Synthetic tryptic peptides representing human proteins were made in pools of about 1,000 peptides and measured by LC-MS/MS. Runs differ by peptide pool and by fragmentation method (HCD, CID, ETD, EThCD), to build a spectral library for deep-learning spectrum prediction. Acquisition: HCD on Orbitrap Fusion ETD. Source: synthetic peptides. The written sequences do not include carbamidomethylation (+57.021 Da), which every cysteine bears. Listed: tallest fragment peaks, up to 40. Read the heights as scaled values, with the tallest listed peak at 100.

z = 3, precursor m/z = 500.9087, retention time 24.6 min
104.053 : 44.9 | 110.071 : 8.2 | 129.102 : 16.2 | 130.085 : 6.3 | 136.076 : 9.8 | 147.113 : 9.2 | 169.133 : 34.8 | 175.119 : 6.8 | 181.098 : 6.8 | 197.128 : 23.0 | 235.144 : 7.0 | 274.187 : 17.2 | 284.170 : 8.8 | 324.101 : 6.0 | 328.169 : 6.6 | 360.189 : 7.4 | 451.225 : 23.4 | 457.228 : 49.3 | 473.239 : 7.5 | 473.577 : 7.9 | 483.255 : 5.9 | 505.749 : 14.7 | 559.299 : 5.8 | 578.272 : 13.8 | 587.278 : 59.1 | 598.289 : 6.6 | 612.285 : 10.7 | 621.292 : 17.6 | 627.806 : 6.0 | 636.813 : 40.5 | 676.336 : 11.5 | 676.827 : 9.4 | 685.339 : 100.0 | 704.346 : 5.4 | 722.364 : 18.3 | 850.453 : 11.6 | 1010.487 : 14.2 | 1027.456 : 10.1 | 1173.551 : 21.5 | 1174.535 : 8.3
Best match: MPVYCKYQFHK - almost certain
Elemental formula: C70H101N17O16S2; Calculated mass: 1499.7054 Da; Bond coverage: 9 of 10; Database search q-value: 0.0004
Matched peaks:
imm M 104.05
imm H 110.07
y1-H2O 129.10
y1-NH3 130.09
imm Y 136.08
y1 147.11
PV-CO internal 169.13
PV internal 197.13
y2 284.17
YC internal 324.10
b3 328.17
PVY internal 360.19
y10^3+ 457.23
y7^2+ 505.75
y4 559.30
y8^2+ 587.28
y9^2+ 636.81
y10-NH3^2+ 676.83
y10^2+ 685.34
y5 722.36
y6 850.45
y7 1010.49
y8 1173.55
y8 isotope 1174.54